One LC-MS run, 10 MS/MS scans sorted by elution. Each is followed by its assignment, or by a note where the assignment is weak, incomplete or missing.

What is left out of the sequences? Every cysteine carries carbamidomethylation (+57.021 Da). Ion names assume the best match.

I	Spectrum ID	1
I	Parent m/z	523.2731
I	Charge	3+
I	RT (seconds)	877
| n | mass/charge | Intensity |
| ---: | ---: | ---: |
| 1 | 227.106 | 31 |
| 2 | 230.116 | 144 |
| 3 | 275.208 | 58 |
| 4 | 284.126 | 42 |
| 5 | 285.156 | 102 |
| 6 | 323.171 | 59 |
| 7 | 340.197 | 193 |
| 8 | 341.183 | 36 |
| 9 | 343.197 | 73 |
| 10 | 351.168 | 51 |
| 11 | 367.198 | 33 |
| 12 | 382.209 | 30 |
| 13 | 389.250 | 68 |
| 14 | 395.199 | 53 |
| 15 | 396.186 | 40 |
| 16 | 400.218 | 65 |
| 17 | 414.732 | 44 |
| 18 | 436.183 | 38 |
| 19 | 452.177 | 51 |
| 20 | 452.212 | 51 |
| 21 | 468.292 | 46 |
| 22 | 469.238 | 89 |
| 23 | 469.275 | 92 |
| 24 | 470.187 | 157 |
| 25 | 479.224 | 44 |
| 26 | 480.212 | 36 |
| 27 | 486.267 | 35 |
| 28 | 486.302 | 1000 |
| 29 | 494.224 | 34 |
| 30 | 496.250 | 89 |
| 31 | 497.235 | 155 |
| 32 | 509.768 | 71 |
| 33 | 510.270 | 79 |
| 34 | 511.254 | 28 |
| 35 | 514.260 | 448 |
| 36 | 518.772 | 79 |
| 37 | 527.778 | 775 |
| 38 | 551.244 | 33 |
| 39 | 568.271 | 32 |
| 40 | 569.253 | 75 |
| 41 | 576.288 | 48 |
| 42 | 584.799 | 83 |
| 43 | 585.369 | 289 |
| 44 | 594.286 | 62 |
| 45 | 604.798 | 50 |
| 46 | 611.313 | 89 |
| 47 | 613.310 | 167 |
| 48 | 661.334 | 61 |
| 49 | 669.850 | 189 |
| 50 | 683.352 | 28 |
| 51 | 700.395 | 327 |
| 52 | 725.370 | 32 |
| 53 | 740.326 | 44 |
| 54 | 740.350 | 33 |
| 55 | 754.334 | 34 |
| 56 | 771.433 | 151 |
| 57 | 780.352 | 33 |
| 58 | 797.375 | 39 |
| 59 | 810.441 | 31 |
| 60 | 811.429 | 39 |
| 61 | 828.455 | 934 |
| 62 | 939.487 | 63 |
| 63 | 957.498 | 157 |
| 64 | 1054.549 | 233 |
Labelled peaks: 275.208 y2; 389.250 y3; 486.302 y4; 230.116 b2; 343.197 b3; 400.218 b4; 514.260 b5; 611.313 b6; 740.350 b7; 797.375 b8; 468.292 y4-H2O; 469.275 y4-NH3; 469.238 y9-H2O^2; 382.209 b4-H2O; 496.250 b5-H2O; 497.235 b5-NH3; 594.286 b6-NH3; 780.352 b8-NH3; 486.267 a5; 284.126 internal PEG; 285.156 internal IGN; 340.197 internal PNK
What it could be:
1. TQIGNPEGPDAPNKK selected as M+2 (99%)
Cleavages seen: 10 of 14
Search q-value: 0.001
Order not shown by the fragments: T1-Q2, P9-A11

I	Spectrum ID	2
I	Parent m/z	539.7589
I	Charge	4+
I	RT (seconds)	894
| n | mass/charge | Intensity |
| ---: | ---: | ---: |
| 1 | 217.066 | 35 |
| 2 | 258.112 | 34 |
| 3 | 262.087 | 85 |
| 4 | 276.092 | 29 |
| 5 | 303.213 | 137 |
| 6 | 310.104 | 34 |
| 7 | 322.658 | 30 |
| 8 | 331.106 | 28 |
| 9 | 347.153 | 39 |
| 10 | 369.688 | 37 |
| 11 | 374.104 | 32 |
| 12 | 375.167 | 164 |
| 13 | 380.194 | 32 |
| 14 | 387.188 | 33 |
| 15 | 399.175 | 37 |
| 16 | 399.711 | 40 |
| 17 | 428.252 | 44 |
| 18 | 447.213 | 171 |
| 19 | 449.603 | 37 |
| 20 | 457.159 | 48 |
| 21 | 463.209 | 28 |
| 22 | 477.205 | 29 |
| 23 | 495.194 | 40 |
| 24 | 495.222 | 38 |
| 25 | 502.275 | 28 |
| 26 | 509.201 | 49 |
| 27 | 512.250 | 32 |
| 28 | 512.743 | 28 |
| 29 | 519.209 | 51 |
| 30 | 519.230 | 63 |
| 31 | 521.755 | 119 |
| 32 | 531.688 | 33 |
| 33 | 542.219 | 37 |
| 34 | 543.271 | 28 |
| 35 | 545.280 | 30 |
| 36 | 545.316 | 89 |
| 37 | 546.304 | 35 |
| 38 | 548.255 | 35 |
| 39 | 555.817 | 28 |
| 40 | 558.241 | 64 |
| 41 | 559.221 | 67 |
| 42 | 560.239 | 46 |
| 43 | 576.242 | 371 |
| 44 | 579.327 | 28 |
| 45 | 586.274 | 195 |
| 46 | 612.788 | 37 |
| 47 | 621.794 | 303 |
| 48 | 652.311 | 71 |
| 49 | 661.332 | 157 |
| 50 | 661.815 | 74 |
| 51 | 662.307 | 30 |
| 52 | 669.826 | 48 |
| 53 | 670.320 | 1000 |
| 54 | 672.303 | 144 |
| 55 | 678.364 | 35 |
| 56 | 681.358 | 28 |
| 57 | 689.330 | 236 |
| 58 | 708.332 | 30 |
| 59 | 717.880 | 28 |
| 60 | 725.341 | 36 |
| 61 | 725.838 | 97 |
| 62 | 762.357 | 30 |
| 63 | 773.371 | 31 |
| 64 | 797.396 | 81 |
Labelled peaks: 303.213 y2; 546.304 y4; 797.396 y6; 521.755 y9^2; 586.274 y10^2; 621.794 y11^2; 670.320 y12^2; 447.213 y12^3; 262.087 b2; 375.167 b3; 576.242 b5; 689.330 b6; 512.743 y9-H2O^2; 612.788 y11-H2O^2; 661.815 y12-NH3^2; 725.341 y13-H2O^2; 725.838 y13-NH3^2; 558.241 b5-H2O; 559.221 b5-NH3; 672.303 b6-NH3; 661.332 a6; 428.252 internal LSNL; 495.194 internal HNQN[Deamidated]
What it could be:
1. M[Oxidation]NLSNLQPAEGSTHNQN[Deamidated]KR (55%)
2. M[Oxidation]NLSNLQPAEGSTHN[Deamidated]QNKR (40%)

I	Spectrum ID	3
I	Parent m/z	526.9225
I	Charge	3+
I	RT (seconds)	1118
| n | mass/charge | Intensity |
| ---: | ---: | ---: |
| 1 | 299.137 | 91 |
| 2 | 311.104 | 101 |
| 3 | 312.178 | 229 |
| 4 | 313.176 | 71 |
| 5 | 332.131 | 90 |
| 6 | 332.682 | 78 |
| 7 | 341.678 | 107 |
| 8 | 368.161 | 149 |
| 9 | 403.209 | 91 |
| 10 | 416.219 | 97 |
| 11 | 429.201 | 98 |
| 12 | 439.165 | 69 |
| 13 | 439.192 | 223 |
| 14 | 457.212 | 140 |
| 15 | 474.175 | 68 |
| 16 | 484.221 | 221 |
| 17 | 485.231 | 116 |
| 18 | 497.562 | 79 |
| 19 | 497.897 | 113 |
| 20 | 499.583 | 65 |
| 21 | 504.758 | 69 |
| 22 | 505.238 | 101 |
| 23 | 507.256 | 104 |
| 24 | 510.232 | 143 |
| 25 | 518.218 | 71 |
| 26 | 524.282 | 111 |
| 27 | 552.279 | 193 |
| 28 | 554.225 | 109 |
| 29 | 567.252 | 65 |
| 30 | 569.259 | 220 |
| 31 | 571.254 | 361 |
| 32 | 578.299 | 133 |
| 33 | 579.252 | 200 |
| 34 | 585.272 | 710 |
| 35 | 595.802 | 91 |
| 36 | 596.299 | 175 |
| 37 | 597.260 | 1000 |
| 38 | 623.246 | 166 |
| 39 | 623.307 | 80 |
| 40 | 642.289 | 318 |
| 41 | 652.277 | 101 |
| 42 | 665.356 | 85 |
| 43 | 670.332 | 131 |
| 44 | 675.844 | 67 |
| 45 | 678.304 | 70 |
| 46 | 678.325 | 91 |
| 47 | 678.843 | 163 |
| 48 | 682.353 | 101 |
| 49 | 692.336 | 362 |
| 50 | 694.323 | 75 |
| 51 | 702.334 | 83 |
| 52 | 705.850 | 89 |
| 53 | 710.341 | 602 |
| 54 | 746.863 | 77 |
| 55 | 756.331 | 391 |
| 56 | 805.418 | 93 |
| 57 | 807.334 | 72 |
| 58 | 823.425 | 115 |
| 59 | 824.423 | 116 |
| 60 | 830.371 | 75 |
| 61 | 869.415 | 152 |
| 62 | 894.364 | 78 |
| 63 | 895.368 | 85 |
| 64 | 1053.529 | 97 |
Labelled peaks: 457.212 y3; 571.254 y4; 642.289 y5; 756.331 y6; 869.415 y7; 1053.529 y9; 595.802 y10^2; 597.260 b6; 299.137 b6^2; 710.341 b7; 823.425 b8; 504.758 b10^2; 507.256 y4-CH4SO; 554.225 y4-NH3; 702.334 y12-NH3^2; 579.252 b6-H2O; 692.336 b7-H2O; 805.418 b8-H2O; 403.209 b8-H2O^2; 682.353 a7; 311.104 internal YM[Oxidation]; 439.192 internal ATEH; 824.423 b8 isotope
What it could be:
1. SATEHAILNANYM[Oxidation]K (80%)
2. ASTEHAILNANYM[Oxidation]K (5%)

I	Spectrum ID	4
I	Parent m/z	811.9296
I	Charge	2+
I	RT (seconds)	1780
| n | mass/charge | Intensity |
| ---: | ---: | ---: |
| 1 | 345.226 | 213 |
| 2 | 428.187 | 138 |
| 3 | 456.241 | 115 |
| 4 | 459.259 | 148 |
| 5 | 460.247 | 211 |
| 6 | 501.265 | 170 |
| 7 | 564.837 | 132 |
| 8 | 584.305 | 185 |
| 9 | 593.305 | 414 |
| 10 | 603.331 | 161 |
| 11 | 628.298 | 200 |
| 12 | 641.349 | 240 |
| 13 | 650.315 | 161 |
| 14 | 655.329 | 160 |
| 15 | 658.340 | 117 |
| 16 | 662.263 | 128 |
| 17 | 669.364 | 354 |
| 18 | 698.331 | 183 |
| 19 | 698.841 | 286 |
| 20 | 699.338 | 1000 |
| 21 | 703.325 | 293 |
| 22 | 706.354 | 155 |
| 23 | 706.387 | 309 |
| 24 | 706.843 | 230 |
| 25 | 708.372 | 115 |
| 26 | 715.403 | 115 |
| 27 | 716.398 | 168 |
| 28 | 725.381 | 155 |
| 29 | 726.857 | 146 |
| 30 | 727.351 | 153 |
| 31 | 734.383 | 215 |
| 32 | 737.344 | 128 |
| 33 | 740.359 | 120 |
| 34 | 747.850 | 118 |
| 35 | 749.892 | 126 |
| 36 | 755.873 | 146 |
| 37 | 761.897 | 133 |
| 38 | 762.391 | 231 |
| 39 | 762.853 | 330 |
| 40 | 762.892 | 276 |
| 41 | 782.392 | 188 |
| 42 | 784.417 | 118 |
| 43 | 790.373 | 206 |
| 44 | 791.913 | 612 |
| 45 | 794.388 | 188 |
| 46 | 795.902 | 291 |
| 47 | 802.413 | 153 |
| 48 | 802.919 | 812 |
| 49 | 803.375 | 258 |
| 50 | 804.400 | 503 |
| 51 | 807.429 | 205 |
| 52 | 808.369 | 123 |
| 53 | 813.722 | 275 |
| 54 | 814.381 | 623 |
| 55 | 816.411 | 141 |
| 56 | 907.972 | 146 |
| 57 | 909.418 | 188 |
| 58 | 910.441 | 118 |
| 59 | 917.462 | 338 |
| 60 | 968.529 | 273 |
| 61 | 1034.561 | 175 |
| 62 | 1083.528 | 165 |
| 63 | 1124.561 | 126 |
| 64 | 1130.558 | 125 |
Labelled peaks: 345.226 y3; 460.247 y4; 703.325 y6; 816.411 y7; 917.462 y8; 584.305 y10^2; 669.364 y12^2; 762.391 y14^2; 456.241 b5; 593.305 b6; 706.387 b7; 807.429 b8; 1034.561 b10; 725.381 y13-NH3^2; 802.919 precursor-H2O^2; 762.892 y14^2 isotope
What it could be:
1. VGEGIHLTLNEN[Deamidated]AVR (95%)
Cleavages seen: 10 of 14
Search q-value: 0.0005
Order not shown by the fragments: G2-E3, G4-I5, A13-R15

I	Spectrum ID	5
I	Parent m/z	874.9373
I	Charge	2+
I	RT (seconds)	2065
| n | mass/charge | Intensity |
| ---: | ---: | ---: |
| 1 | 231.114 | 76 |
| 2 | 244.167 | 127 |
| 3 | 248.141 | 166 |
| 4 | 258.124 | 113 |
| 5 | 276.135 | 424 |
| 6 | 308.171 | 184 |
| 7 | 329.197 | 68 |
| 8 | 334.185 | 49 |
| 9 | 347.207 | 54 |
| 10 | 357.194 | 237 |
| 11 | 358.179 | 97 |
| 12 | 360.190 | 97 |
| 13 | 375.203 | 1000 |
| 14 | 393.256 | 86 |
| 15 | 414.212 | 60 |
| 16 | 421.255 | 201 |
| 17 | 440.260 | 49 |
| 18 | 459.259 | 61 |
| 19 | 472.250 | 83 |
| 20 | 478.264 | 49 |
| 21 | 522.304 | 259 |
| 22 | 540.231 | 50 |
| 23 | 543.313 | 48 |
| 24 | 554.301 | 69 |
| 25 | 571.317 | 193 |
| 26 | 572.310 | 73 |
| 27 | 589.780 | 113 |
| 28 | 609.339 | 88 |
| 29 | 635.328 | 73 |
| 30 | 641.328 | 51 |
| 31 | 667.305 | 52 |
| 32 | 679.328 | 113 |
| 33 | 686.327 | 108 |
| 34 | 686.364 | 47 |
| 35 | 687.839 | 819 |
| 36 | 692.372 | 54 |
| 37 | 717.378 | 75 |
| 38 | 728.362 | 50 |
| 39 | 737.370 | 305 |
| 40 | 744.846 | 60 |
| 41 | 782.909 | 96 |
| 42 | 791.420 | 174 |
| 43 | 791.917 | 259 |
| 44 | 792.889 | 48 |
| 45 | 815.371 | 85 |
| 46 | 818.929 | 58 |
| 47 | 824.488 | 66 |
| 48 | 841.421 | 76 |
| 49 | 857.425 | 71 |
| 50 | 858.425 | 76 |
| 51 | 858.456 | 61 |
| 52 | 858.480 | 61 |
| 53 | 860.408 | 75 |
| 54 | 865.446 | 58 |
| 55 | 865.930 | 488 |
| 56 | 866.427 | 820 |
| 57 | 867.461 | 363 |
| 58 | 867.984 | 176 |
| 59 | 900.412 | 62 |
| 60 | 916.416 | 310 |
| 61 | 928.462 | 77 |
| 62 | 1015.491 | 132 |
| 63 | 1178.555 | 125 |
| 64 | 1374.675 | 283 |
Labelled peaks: 440.260 y4; 686.327 y6; 815.371 y7; 916.416 y8; 1015.491 y9; 589.780 y10^2; 1374.675 y12; 687.839 y12^2; 737.370 y13^2; 276.135 b2; 375.203 b3; 472.250 b4; 571.317 b5; 1178.555 b10; 679.328 y12-NH3^2; 728.362 y13-H2O^2; 258.124 b2-H2O; 357.194 b3-H2O; 358.179 b3-NH3; 554.301 b5-NH3; 792.889 b14-H2O^2; 248.141 a2; 347.207 a3; 865.930 precursor-H2O^2; 866.427 precursor-NH3^2; 231.114 internal MV; 360.190 internal PVY; 459.259 internal VPVY
What it could be:
1. QFVPVYVTEN[Deamidated]MVGHK (90%)
Cleavages seen: 10 of 14
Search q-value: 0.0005
Order not shown by the fragments: Q1-F2, V12-K15

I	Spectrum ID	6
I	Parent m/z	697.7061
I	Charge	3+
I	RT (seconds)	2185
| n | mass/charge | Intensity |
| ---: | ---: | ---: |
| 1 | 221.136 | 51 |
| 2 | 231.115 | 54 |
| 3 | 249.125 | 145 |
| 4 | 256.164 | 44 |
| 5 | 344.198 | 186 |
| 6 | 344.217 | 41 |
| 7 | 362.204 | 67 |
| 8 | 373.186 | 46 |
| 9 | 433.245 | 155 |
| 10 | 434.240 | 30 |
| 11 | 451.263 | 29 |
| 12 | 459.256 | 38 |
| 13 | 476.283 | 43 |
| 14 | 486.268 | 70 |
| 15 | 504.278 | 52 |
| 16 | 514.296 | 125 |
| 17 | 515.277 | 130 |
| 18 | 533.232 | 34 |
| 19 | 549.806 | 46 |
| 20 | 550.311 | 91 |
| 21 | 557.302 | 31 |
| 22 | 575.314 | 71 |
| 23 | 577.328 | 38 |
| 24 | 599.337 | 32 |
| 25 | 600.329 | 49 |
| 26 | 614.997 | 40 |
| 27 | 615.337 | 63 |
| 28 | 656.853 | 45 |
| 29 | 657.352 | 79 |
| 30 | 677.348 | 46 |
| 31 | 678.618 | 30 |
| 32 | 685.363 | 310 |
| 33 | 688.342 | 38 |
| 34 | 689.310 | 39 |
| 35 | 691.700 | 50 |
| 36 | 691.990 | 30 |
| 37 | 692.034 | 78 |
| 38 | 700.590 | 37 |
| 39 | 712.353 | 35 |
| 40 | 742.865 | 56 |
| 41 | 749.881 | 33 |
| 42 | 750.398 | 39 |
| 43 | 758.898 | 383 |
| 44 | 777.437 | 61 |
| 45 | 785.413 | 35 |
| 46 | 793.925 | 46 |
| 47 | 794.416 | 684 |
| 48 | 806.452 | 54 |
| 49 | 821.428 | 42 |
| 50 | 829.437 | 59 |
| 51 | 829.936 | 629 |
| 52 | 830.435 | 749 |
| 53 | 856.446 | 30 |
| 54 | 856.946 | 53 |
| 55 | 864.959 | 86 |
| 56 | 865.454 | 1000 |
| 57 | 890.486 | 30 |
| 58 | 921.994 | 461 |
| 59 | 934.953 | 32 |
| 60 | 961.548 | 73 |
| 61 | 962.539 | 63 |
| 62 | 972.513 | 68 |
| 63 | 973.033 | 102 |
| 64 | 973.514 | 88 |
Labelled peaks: 514.296 y5; 961.548 y9; 549.806 y10^2; 599.337 y11^2; 656.853 y12^2; 685.363 y13^2; 758.898 y14^2; 794.416 y15^2; 829.936 y16^2; 865.454 y17^2; 921.994 y18^2; 614.997 y18^3; 972.513 y19^2; 249.125 b2; 362.204 b3; 433.245 b4; 504.278 b5; 575.314 b6; 821.428 y16-NH3^2; 856.946 y17-NH3^2; 231.115 b2-H2O; 344.198 b3-H2O; 486.268 b5-H2O; 557.302 b6-H2O; 476.283 a5; 691.700 precursor-H2O^3; 692.034 precursor-NH3^3; 256.164 internal IAA; 615.337 y18^3 isotope; 830.435 y16^2 isotope
What it could be:
1. FTIAAAFGN[Deamidated]VHGVYKPGNVK (98%)
Cleavages seen: 12 of 19
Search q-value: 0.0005
Order not shown by the fragments: G12-K15, P16-K20

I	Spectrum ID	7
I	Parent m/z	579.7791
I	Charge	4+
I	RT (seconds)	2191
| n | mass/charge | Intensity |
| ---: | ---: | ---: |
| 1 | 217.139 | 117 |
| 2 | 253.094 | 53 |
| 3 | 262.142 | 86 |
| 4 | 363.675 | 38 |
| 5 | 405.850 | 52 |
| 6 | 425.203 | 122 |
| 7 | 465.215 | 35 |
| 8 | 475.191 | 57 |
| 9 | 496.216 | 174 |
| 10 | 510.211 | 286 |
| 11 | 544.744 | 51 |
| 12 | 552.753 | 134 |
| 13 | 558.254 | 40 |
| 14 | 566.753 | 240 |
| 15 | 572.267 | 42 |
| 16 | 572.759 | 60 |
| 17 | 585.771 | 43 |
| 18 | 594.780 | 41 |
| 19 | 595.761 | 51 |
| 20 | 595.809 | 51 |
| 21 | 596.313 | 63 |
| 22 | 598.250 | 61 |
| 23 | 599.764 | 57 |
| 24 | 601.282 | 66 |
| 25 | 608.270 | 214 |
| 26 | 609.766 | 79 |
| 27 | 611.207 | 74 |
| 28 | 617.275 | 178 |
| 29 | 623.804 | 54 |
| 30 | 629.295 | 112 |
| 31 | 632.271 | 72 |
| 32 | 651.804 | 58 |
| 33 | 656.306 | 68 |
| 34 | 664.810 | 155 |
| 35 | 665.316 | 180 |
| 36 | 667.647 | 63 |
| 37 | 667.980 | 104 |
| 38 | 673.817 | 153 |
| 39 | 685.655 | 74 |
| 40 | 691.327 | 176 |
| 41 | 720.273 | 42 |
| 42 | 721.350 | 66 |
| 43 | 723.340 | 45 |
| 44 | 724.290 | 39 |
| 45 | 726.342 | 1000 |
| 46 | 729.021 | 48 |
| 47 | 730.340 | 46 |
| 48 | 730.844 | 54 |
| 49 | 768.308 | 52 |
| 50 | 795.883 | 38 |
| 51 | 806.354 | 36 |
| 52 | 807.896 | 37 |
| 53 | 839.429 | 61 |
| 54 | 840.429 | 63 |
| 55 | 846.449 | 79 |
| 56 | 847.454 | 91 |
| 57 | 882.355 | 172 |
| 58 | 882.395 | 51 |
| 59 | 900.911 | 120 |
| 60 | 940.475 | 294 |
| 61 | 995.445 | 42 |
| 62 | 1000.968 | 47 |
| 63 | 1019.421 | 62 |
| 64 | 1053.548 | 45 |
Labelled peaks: 262.142 y2; 425.203 y3; 572.267 y4; 629.295 y5; 726.342 y6; 363.675 y6^2; 839.429 y7; 940.475 y8; 1053.548 y9; 595.809 y10^2; 900.911 y15^2; 1000.968 y17^2; 667.647 y17^3; 691.327 y18^3; 729.021 y19^3; 632.271 b11^2; 795.883 b14^2; 685.655 b18^3; 730.340 b13-H2O^2; 217.139 a2; 253.094 internal HD; 465.215 internal PGFY; 596.313 y10^2 isotope; 667.980 y17^3 isotope; 730.844 b13-H2O^2 isotope; 840.429 y7 isotope
What it could be:
1. MIASLHDEN[Deamidated]NHITIPGFYDK (50%)
2. MIASLHDENN[Deamidated]HITIPGFYDK (45%)

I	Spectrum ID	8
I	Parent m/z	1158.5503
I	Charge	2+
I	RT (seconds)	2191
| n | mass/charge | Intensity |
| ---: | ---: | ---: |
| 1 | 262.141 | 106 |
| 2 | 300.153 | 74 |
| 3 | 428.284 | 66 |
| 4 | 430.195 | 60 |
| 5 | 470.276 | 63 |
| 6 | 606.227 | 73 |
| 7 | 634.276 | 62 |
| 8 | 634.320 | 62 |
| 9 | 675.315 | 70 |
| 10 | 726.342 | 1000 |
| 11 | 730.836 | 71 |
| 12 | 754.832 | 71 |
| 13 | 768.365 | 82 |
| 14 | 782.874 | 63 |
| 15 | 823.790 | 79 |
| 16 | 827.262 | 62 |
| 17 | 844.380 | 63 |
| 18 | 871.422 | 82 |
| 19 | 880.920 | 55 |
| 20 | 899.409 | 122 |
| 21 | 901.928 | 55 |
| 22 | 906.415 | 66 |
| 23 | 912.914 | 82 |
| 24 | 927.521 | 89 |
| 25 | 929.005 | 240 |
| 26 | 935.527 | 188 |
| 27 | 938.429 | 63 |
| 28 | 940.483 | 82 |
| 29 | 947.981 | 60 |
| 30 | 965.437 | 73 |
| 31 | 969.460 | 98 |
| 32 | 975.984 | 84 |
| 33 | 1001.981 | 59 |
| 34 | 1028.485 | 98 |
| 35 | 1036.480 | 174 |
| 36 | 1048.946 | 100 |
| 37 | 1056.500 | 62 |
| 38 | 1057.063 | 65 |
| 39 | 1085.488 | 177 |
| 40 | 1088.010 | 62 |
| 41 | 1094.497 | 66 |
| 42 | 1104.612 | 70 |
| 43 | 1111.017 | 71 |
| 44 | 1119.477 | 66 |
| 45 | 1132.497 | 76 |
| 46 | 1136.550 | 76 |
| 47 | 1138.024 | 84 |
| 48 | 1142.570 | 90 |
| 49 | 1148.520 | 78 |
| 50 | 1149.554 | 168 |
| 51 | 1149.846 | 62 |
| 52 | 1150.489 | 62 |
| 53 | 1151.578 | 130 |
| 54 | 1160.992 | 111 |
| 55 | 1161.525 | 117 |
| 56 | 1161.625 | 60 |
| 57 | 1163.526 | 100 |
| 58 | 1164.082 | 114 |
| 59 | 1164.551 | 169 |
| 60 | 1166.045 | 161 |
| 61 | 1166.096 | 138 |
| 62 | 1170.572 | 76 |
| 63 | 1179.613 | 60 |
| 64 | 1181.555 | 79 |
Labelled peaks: 262.141 y2; 726.342 y6; 940.483 y8; 1036.480 y18^2; 768.365 b7; 1085.488 b19^2; 730.836 b13-NH3^2; 1149.554 precursor-H2O^2
What it could be:
1. MIASLHDENN[Deamidated]HITIPGFYDK (30%)
2. MIASLHDEN[Deamidated]NHITIPGFYDK (20%)
3. other (50%)

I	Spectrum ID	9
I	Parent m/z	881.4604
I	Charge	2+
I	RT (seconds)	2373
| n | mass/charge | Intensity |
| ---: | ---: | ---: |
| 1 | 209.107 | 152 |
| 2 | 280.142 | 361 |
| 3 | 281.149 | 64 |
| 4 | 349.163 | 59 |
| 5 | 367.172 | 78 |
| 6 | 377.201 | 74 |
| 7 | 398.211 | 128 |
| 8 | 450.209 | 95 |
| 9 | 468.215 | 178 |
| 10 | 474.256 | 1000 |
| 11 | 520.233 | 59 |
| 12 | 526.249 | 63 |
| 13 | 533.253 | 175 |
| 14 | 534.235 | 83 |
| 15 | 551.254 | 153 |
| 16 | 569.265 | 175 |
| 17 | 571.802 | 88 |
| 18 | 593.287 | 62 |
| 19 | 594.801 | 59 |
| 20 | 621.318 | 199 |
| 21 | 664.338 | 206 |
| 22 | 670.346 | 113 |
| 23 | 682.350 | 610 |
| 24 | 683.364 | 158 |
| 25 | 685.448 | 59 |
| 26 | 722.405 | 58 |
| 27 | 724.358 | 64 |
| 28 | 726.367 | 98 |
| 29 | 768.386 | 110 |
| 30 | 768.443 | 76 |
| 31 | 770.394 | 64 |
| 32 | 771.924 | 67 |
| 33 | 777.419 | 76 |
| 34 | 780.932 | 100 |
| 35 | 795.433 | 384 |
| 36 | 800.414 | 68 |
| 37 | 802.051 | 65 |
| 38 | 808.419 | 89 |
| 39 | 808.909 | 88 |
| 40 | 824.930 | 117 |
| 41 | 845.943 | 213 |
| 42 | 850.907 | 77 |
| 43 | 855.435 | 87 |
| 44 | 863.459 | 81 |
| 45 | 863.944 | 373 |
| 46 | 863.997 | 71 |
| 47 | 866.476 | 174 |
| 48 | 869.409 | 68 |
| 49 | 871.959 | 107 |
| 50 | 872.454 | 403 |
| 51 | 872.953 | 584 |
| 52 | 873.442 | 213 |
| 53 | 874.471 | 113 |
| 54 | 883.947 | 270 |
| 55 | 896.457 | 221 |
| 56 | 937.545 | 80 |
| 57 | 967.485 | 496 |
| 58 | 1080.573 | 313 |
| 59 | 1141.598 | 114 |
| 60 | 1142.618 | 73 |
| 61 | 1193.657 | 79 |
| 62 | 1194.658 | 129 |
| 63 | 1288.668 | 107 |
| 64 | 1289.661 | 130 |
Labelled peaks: 209.107 b2; 280.142 b3; 367.172 b4; 468.215 b5; 569.265 b6; 682.350 b7; 795.433 b8; 866.476 b9; 1141.598 b11; 1288.668 b12; 768.386 y14-NH3^2; 349.163 b4-H2O; 450.209 b5-H2O; 551.254 b6-H2O; 664.338 b7-H2O; 777.419 b8-H2O; 871.959 precursor-H2O^2; 872.454 precursor-NH3^2; 872.953 precursor-NH3^2 isotope; 1289.661 b12 isotope
What it could be:
1. AHASTTIIAQFFPNDK selected as M+1 (65%)
2. AHASTTIIAQFFPNNK selected as M+2 (10%)
3. other (25%)

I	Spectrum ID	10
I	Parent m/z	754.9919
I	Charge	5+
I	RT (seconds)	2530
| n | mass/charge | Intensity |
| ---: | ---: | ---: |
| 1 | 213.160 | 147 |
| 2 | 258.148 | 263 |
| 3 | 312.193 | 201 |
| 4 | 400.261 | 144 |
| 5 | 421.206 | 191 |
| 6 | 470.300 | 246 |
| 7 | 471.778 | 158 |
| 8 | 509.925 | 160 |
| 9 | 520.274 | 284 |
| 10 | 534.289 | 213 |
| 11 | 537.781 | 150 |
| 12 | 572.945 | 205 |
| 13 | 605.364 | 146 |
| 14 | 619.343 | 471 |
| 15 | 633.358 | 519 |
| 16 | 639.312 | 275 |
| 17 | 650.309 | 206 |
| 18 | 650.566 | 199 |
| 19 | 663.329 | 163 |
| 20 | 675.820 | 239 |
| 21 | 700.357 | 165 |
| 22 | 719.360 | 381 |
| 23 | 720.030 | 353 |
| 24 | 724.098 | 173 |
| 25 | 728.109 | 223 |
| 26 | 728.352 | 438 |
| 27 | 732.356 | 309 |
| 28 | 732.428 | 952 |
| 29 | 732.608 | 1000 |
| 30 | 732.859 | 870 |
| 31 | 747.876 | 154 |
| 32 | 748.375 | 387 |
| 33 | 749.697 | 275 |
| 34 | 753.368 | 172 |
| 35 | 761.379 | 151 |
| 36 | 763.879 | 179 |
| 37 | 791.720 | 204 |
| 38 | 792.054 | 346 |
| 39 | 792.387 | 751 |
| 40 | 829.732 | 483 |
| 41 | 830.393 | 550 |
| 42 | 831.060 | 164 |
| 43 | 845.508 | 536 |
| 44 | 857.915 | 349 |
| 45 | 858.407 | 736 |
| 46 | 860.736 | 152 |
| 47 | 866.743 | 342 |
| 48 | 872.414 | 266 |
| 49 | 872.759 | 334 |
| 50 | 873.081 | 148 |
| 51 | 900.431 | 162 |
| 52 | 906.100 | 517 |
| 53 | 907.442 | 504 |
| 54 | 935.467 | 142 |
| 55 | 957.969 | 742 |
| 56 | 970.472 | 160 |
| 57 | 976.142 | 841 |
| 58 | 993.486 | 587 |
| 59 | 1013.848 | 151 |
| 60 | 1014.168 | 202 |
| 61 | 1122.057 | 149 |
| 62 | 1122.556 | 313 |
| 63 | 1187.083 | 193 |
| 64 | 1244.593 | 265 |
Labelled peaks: 753.368 y7; 537.781 y10^2; 763.879 y14^2; 792.387 y15^2; 857.915 y16^2; 907.442 y17^2; 957.969 y18^2; 993.486 y19^2; 700.357 y20^3; 719.360 y21^3; 1122.057 y22^2; 748.375 y22^3; 213.160 b2; 619.343 b6; 732.428 b7; 845.508 b8; 312.193 internal PIT; 421.206 internal YSGI; 1122.556 y22^2 isotope
What it could be:
1. IVVYSGILPITQNESGLATVMGHEVSHALANHGAQR selected as M+1 (60%)
2. IVVYSGILPITQN[Deamidated]ESGLATVMGHEVSHALANHGAQR (25%)
3. IVVYSGILPITQ[Deamidated]NESGLATVMGHEVSHALANHGAQR (5%)

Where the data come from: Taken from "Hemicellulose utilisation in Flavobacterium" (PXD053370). Biological source: Flavobacterium sp. F52. Recorded for this sample: material: whole cells; medium: minimal A medium with glucose. Digest: trypsin. Data were collected on Orbitrap Fusion.